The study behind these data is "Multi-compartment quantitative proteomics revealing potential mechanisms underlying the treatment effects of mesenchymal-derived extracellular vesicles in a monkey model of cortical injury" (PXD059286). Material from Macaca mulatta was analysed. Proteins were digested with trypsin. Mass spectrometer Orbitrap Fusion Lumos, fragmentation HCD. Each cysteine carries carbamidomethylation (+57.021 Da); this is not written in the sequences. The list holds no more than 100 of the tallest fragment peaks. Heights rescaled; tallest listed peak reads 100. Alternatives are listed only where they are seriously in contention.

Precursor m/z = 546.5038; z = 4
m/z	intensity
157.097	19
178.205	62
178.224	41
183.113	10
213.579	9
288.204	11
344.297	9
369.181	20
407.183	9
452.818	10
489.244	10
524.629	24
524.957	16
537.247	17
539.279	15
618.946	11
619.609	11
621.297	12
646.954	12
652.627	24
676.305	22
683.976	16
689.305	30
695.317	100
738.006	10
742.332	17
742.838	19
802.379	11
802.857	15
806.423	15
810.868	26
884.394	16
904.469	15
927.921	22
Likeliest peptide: VGATSFHSTCQSNGKWSNSK (confidence 90%)
Modifications: only the fixed ones
Molecular formula: C91H139N29O32S
Theoretical neutral mass: 2181.9862 Da
Bond coverage: 9 of 19
Neutral mass: 2181.986 Da
Order not fixed by the main ion series: S8-N13, G14-K15, W16-K20
Annotation: b2 (157.097), y16^3+ (618.946), y5 (621.297), y17^3+ (652.627), y18^3+ (676.305), b13^2+ (689.305), y19^3+ (695.317), y13^2+ (742.332), y13^2+ 13C (742.838), y7 (806.423), y14^2+ (810.868), y15^2+ (884.394), y16^2+ (927.921)